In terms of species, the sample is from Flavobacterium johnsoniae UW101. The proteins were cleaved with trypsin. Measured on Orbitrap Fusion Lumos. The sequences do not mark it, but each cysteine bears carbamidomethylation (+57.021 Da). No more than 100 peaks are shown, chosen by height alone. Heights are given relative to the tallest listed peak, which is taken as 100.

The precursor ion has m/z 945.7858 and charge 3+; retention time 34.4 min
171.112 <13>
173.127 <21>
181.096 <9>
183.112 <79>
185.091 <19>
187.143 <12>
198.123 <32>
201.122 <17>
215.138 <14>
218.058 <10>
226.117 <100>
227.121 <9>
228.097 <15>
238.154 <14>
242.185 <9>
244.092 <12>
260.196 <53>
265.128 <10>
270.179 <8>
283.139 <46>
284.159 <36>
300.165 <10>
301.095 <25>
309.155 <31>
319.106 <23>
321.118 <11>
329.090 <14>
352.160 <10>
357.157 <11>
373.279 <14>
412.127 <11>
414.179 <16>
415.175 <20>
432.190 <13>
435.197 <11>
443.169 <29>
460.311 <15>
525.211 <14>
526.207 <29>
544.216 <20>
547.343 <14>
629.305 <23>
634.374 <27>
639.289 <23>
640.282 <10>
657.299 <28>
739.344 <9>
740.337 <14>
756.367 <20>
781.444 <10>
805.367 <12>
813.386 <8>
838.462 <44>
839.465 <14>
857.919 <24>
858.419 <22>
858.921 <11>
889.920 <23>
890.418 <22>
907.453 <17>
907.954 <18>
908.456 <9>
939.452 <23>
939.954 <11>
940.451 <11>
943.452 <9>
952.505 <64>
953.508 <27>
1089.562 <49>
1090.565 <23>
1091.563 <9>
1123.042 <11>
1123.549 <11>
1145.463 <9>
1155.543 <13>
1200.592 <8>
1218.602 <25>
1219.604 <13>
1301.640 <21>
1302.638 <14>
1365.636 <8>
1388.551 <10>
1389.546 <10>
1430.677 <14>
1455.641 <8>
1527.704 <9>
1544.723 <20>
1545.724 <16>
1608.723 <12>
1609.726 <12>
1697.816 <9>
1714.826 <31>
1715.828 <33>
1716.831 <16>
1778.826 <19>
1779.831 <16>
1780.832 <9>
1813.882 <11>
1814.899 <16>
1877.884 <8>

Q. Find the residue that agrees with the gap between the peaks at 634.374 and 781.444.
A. Observed difference: 147.070. Matching residue: phenylalanine (F). Residue mass: 147.068.

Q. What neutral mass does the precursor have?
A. 2834.336 Da. Working: subtract the proton mass 1.00728 from the m/z, then multiply by 3.

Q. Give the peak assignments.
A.
ion	m/z
y2	260.196
y3	373.279
y3++	187.143
y4	460.311
y5	547.343
y6	634.374
y7	781.444
y8	838.462
y9	952.505
y10	1089.562
y11	1218.602
y12	1365.636
y14	1608.723
y16	1778.826
y16++	889.920
y17	1877.884
y17++	939.452
b2	201.122
y2-H2O	242.185
y11-H2O	1200.592
y12-CH4SO	1301.640
y13-CH4SO	1430.677
y14-CH4SO	1544.723
y16-CH4SO	1714.826
y16-CH4SO++	857.919
y17-CH4SO++	907.453
b2-H2O	183.112
b3-H2O	284.159
a2	173.127
int IVG	270.179
int PQG	283.139
int GCT-H2O	301.095
int GCT	319.106
int GCTI	432.190
int PQGC	443.169
int PQGCT	544.216
int PQGCTI	657.299
y8 iso1	839.465
y16-CH4SO++ iso1	858.419
y16-CH4SO++ iso2	858.921
y16++ iso1	890.418
y17-CH4SO++ iso1	907.954
y17-CH4SO++ iso2	908.456
y17++ iso1	939.954
y17++ iso2	940.451
y9 iso1	953.508
y10 iso1	1090.565
y10 iso2	1091.563
y11 iso1	1219.604
y12-CH4SO iso1	1302.638
y14-CH4SO iso1	1545.724
y14 iso1	1609.726
y16-CH4SO iso1	1715.828
y16-CH4SO iso2	1716.831
y16 iso1	1779.831
y16 iso2	1780.832

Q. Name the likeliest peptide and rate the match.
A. VTTPQGCTIVGLNEM(ox)EHNGFSSSLIK
Match probability: 0.99
Alternatives: none close

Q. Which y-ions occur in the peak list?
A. y2, y3, y4, y5, y6, y7, y8, y9, y10, y11, y12, y14, y16 and y17.

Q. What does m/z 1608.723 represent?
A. What appears at m/z 1608.723 is y14, namely the last 14 residues (NEMEHNGFSSSLIK), charge 1+.

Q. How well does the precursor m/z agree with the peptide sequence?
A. The expected m/z is 945.7932, making the error -7.9 ppm.